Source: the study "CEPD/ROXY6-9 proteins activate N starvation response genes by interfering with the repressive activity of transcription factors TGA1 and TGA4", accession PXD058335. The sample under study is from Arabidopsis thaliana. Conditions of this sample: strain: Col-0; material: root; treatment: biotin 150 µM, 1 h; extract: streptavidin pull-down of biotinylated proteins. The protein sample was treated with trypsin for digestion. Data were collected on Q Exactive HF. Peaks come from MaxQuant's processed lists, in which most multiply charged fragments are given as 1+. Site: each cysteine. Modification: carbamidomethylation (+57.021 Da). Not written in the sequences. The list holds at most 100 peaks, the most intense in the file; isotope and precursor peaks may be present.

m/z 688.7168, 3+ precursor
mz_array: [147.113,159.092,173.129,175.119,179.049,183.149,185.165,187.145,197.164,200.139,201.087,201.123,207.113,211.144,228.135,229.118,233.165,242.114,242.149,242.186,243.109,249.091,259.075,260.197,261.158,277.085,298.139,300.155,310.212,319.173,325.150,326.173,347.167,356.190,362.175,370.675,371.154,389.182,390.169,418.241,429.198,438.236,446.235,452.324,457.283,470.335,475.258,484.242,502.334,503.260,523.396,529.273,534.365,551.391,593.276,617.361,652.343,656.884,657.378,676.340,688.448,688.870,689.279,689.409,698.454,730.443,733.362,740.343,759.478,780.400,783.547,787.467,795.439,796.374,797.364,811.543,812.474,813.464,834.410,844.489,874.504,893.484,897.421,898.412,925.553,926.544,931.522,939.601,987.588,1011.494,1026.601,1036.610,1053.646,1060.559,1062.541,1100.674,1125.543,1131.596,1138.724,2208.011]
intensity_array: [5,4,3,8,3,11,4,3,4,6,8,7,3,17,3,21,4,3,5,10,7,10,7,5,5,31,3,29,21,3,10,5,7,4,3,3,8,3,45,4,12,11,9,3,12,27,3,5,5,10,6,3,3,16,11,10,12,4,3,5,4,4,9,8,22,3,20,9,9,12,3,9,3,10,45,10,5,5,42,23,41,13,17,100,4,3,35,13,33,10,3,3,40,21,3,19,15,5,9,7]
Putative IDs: {"KIPLVFLQNITGFM[+15.9949]VGS[+27.9949]R": "85%", "other": "15%"}
Mods: oxidation on M14 and formylation on S17 | Share of listed intensity explained: 40% | Cleavages seen: 14 of 17 | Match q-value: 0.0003 | Observed mass: 2063.129 Da | Residues whose order the peaks leave open: K1-I2, P3-L4, G16-S17
Fragment assignments: 898.412 [y(8)] | 797.364 [y(7)] | 834.410 [y(8)-CH4SO] | 1053.646 [b(9)] | 698.454 [b(6)] | 310.212 [int(PLV)] | 733.362 [y(7)-CH4SO] | 551.391 [b(5)] | 1125.543 [y(10)] | 939.601 [b(8)] | 457.283 [int(PLVF)] | 593.276 [y(5)] | 1011.494 [y(9)] | 503.260 [int(FLQN)] | 811.543 [b(7)] | 242.186 [b(2)] | 740.343 [y(6)] | 446.235 [y(4)] | 175.119 [y(1)] | 347.167 [y(3)] | 523.396 [a(5)] | 676.340 [y(6)-CH4SO] | 529.273 [y(5)-CH4SO] | 783.547 [a(7)] | 452.324 [b(4)] | 1036.610 [b(9)-NH3] | 370.675 [y(6)^2+] | 534.365 [b(5)-NH3]